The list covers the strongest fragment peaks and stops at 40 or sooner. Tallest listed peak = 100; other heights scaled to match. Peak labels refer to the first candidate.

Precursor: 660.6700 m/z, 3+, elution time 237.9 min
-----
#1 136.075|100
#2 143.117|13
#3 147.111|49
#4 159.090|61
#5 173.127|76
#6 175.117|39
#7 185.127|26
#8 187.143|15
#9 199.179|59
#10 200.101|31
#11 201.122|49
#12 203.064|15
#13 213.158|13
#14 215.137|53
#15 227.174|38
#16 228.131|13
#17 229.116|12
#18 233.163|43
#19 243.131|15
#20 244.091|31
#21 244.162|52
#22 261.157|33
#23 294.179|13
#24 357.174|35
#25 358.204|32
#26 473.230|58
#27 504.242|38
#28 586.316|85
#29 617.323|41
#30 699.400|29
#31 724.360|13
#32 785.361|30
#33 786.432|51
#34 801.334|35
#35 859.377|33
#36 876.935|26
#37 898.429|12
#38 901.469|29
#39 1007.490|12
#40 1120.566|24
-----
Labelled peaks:
* 147.111 = y1
* 233.163 = a2
* 244.162 = y2
* 261.157 = b2
* 357.174 = int. LNE
* 358.204 = y3
* 473.230 = y4
* 504.242 = b4
* 586.316 = y5
* 617.323 = b5
* 699.400 = y6
* 786.432 = y7
* 901.469 = y8
Proposed peptides:
1. FLNEIISDFDSLLDNPK (very high)
Calculated mass: 1978.9888 Da
Mass error: -0.3 ppm
Bond coverage: 11 of 16
Organism: Homo sapiens
Precursor neutral mass: 1978.988 Da
Residues whose order the peaks leave open: F1-L2, N3-E4, I6-F9

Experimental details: The sample comes from Homo sapiens. Sample details: material: cultured cells; medium: RPMI 1640 with 10% fetal calf serum. The digest was prepared with trypsin. Fragmentation type: HCD.